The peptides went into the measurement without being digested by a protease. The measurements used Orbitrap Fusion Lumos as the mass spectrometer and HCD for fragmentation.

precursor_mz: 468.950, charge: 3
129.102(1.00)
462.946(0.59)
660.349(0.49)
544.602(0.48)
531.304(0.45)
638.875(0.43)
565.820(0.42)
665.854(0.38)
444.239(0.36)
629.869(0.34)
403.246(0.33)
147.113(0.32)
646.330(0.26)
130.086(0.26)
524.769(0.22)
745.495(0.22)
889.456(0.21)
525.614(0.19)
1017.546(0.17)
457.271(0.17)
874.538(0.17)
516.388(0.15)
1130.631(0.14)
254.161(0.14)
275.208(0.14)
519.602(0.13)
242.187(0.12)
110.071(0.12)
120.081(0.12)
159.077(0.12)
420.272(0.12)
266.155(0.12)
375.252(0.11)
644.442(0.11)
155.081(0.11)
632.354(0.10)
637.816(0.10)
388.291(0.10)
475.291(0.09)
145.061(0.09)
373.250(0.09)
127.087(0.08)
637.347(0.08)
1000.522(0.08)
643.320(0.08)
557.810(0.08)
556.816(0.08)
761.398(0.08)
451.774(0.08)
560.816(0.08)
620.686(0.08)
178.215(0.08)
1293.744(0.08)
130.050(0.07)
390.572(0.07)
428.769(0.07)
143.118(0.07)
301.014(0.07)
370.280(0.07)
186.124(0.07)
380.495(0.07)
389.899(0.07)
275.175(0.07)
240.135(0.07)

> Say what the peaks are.
120.081 is b2-NH3²⁺ | 129.102 is y1-H2O | 130.086 is y1-NH3 | 147.113 is y1 | 242.187 is int(KL) | 266.155 is b4²⁺ | 275.208 is y2 | 370.280 is y3-H2O | 373.250 is y6²⁺ | 375.252 is a3 | 388.291 is y3 | 403.246 is b3 | 428.769 is y7-H2O²⁺ | 462.946 is prec-H2O³⁺ | 516.388 is y4 | 531.304 is b4 | 556.816 is b9-H2O²⁺ | 565.820 is b9²⁺ | 629.869 is b10²⁺ | 632.354 is a5 | 643.320 is b5-NH3 | 644.442 is y5 | 660.349 is b5 | 745.495 is y6 | 761.398 is b6 | 874.538 is y7 | 889.456 is b7 | 1000.522 is b8-NH3 | 1017.546 is b8 | 1130.631 is b9

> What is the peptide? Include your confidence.
RVFQETQKLKK - near certain